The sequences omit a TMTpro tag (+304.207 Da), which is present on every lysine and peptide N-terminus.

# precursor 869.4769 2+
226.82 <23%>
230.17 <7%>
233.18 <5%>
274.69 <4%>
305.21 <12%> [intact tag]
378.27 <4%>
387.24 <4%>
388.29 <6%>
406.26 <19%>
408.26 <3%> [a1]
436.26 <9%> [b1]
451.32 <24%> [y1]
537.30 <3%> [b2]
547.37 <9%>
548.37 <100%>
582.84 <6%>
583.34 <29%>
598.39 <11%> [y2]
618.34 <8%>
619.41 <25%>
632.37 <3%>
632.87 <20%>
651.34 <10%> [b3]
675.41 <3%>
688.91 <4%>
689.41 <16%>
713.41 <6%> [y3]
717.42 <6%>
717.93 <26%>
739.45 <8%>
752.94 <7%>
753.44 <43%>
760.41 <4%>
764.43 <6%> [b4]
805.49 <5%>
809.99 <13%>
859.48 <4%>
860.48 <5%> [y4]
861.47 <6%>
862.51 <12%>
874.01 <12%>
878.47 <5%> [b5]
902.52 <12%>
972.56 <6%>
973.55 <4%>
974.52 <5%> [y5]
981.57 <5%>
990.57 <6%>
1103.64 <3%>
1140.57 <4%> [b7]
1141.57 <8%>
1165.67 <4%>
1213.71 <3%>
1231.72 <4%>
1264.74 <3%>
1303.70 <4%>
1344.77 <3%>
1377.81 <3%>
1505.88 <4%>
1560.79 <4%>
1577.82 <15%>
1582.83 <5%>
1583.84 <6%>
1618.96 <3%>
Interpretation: MTNINFDFK [0.90]
Molecular formula: C67[13C]14H126N14[15N]4O21S
Calculated mass: 1736.9417 Da
Share of listed intensity explained: 16%
Cleavages seen: 8 of 8
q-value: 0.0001
Order not fixed by the main ion series: none

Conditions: Organism of origin: Bdellovibrio bacteriovorus HD100. Conditions of this sample: strain: HD100 and K-12 MG1655; material: cell pellet; genotype: wild type; medium: Ca/HEPES buffer. The protease here was trypsin. Instrument of acquisition: Orbitrap Fusion Lumos.